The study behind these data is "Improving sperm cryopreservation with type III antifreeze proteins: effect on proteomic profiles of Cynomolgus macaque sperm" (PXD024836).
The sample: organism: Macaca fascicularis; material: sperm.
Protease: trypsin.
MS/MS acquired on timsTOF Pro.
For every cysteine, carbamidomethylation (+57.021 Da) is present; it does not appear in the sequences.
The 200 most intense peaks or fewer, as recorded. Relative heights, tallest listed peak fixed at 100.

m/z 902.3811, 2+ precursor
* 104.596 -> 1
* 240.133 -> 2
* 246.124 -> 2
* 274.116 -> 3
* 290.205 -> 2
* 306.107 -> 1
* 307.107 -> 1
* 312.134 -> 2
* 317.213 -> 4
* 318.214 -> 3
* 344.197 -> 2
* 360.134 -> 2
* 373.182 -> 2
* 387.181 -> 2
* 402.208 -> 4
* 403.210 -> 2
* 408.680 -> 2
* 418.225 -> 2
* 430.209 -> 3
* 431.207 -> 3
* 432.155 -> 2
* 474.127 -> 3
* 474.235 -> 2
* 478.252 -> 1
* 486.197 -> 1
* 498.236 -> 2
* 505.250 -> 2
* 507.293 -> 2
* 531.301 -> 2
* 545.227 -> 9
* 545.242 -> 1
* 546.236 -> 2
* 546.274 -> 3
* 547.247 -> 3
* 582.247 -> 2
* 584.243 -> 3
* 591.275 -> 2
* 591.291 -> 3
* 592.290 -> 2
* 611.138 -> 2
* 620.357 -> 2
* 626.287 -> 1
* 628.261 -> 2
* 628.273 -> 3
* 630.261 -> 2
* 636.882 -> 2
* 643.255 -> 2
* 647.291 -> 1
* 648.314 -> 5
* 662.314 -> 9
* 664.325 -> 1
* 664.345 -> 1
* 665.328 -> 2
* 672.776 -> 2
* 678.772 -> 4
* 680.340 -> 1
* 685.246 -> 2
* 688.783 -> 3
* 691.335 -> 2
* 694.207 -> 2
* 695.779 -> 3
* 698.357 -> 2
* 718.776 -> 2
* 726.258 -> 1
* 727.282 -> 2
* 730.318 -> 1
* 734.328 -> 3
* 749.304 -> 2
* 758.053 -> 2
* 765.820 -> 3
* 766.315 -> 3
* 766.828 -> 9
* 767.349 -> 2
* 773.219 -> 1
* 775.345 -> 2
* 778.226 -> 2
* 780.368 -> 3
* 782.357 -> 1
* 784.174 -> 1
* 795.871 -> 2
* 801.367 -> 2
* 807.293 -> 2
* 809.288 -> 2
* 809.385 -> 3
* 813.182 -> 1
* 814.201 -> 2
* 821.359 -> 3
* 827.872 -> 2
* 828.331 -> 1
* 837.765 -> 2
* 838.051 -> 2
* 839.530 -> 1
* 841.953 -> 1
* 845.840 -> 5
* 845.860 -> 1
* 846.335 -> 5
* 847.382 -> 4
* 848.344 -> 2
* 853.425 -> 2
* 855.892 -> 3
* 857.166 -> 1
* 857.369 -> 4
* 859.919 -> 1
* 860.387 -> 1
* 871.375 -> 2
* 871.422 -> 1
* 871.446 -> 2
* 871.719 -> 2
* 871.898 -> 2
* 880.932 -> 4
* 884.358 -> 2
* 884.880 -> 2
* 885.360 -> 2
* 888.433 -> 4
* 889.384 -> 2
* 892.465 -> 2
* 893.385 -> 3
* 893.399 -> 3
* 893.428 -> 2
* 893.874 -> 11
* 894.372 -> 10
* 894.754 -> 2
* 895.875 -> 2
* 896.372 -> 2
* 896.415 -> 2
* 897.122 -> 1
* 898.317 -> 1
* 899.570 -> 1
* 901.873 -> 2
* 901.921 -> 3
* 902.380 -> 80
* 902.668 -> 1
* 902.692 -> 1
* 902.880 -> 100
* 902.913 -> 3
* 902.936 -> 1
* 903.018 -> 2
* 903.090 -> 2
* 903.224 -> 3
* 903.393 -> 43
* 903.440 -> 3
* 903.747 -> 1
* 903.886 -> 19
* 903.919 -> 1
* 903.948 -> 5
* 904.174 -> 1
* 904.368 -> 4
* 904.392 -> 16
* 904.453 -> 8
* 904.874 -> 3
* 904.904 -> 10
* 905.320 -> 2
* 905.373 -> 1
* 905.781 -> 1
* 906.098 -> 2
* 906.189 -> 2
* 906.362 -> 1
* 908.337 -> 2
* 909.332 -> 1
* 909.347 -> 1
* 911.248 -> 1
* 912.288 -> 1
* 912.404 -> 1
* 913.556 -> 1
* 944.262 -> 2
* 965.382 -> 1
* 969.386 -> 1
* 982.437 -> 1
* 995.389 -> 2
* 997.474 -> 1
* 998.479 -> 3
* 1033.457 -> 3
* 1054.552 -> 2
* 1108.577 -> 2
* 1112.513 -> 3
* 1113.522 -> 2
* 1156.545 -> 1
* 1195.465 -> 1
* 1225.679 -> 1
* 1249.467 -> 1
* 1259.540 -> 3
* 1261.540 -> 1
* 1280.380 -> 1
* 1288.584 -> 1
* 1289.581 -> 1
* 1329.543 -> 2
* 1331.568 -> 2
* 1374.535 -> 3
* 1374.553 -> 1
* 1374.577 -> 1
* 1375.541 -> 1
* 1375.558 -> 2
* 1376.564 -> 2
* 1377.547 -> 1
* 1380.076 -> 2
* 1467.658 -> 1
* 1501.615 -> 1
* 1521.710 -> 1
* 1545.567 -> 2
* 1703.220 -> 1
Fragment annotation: 246.124 is a2, 274.116 is b2, 317.213 is y3, 430.209 is b4, 545.227 is b5, 591.291 is y5, 592.290 is y5 M+1, 628.273 is b6-CH4SO, 630.261 is y11^2, 662.314 is y6, 678.772 is y12-H2O^2, 765.820 is y14^2, 807.293 is b7, 809.385 is y7, 845.840 is y15^2, 846.335 is y15^2 M+1, 893.385 is precursor-H2O^2, 893.874 is precursor-NH3^2, 894.372 is precursor-NH3^2 M+1, 896.415 is y8, 902.380 is precursor^2, 902.880 is precursor^2 M+1, 908.337 is b8, 909.332 is b8 M+1, 909.347 is b8 M+1, 995.389 is b9, 997.474 is y9, 1112.513 is y10, 1113.522 is y10 M+1, 1195.465 is b11-H2O, 1259.540 is y11, 1374.553 is y12, 1375.558 is y12 M+1, 1376.564 is y12 M+2
Proposed peptides:
1) LCGVDM(ox)DTSFANCGLK (prob. 0.99)
Mods: oxidation on M6 | Formula: C73H118N20O27S3 | Precursor mass error: -8.9 ppm | Bonds covered: 11 of 15 | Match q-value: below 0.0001